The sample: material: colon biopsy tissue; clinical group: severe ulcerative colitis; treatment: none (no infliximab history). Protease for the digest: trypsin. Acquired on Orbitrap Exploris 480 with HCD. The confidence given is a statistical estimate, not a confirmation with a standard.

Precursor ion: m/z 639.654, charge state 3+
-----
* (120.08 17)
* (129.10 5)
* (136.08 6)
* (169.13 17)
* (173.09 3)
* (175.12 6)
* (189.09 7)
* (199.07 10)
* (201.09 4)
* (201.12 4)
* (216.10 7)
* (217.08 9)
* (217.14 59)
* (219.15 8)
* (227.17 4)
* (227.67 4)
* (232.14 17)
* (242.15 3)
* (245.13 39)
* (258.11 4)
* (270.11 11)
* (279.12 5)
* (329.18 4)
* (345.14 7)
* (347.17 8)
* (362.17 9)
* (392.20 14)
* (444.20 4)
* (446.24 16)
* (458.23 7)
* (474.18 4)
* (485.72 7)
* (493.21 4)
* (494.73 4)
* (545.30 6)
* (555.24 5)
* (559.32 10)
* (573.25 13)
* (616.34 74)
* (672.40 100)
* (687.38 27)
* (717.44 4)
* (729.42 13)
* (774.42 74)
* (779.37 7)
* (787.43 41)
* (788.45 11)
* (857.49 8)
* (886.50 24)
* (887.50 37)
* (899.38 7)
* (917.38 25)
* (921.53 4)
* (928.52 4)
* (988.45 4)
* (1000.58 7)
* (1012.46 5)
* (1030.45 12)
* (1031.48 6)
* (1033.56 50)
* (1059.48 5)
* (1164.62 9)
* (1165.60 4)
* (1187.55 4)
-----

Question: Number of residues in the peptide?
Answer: Its length is 19 residues.

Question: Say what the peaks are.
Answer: 175.12: y1, 232.14: y2, 347.17: y3, 446.24: y4, 559.32: y5, 616.34: y6, 687.38: y7, 774.42: y8, 887.50: y9, 1000.58: y10, 217.08: b2, 474.18: b5, 573.25: b6, 917.38: b9, 199.07: b2-H2O, 270.11: b3-H2O, 555.24: b6-H2O, 899.38: b9-H2O, 1012.46: b10-H2O, 189.09: a2, 173.09: int. TA, 201.09: int. AE, 201.12: int. IS, 216.10: int. SQ, 227.17: int. LI, 242.15: int. AGL, 258.11: int. QE, 329.18: int. ISAG, 345.14: int. SQE, 458.23: int. SQEL

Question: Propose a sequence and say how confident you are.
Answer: DTAEGVSQELISAGLVDGR (99%)
Further peaks fit a co-eluting peptide: IMFVDPSLTVR (2+, m/z 639.35): 245.13: b2, 392.20: b3, 672.40: y6, 787.43: y7, 886.50: y8, 1033.56: y9